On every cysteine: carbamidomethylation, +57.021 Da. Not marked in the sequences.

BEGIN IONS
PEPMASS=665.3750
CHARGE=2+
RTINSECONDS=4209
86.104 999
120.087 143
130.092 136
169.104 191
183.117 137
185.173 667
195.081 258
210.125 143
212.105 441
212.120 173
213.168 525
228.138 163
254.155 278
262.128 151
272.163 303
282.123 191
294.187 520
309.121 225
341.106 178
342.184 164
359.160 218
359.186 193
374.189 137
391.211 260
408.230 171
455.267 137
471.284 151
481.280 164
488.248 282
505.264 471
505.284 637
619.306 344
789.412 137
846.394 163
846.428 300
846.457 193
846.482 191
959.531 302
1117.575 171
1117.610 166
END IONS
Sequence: VLGTLGGINPNFK (confidence 99%)
Modifications: none
Formula: C61H100N16O17
Calculated monoisotopic mass: 1328.7452 Da
Mass error: -7.4 ppm
Share of listed intensity explained: 49%
Bond coverage: 8 of 12
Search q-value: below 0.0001
Source protein: Cysteine--tRNA ligase (cysS, P41259)
Protein positions: 329-341
Taxon: Helicobacter pylori
Precursor neutral mass: 1328.735 Da
Order taken from the database: V1-L2, G3-T4, G7-I8, F12-K13
What each peak is: 185.173 (a2), 505.284 (y4), 213.168 (b2), 294.187 (y2), 619.306 (y5), 272.163 (internal LGT), 959.531 (y9), 488.248 (y4-NH3), 254.155 (internal LGT-H2O), 391.211 (y3-NH3), 846.457 (y8), 408.230 (y3), 1117.610 (y11), 342.184 (internal GGIN), 228.138 (internal LGG), 789.412 (y7), 130.092 (y1-NH3)

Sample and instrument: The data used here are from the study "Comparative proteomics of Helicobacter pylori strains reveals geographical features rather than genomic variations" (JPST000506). The peptides result from digestion with trypsin.